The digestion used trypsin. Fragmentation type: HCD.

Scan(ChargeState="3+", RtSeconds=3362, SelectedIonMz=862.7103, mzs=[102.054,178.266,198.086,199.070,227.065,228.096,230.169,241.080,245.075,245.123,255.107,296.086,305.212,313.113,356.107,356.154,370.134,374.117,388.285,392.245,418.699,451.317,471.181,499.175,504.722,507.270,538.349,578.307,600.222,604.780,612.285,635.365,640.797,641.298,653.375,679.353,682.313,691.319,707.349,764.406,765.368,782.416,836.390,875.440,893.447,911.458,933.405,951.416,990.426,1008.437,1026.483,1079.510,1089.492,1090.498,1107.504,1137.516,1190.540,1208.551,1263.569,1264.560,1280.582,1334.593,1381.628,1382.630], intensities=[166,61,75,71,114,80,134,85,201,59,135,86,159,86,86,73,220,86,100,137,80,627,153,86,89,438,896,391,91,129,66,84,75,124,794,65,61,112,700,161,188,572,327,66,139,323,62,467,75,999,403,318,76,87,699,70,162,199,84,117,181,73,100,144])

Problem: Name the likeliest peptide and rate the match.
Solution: [+304.2071]-SDAEEDGVTGS[+79.9663]QDEEDSK[+304.2071]
Match confidence: 0.99

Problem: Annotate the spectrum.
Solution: 1008.44 -> b7; 538.35 -> y2; 653.38 -> y3; 707.35 -> b4; 1107.50 -> b8; 451.32 -> y1; 782.42 -> y4; 951.42 -> b6; 507.27 -> b2; 1026.48 -> y6; 578.31 -> b3; 836.39 -> b5; 911.46 -> y5; 1079.51 -> a8; 245.08 -> int ED; 1208.55 -> b9; 1280.58 -> y9-H3PO4; 102.05 -> E immonium; 1190.54 -> b9-H2O; 764.41 -> y4-H2O; 305.21 -> cleaved tag; 1382.63 -> y10-H3PO4 isotope; 893.45 -> y5-H2O; 392.25 -> b1; 227.07 -> int ED-H2O; 691.32 -> y10-H3PO4^2; 1381.63 -> y10-H3PO4; 1090.50 -> b8-H2O isotope; 356.11 -> int EED-H2O; 374.12 -> int EED; 635.37 -> y3-H2O; 1089.49 -> b8-H2O; 990.43 -> b7-H2O; 640.80 -> y9-H3PO4^2; 1334.59 -> b11-H3PO4; 1137.52 -> y7-NH3; 612.29 -> y8-H3PO4^2; 679.35 -> a4; 933.41 -> b6-H2O

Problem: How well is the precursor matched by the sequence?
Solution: That is an error of -2.3 ppm, since the calculated m/z is 862.7123.

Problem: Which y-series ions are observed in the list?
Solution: y1, y2, y3, y4, y5 and y6.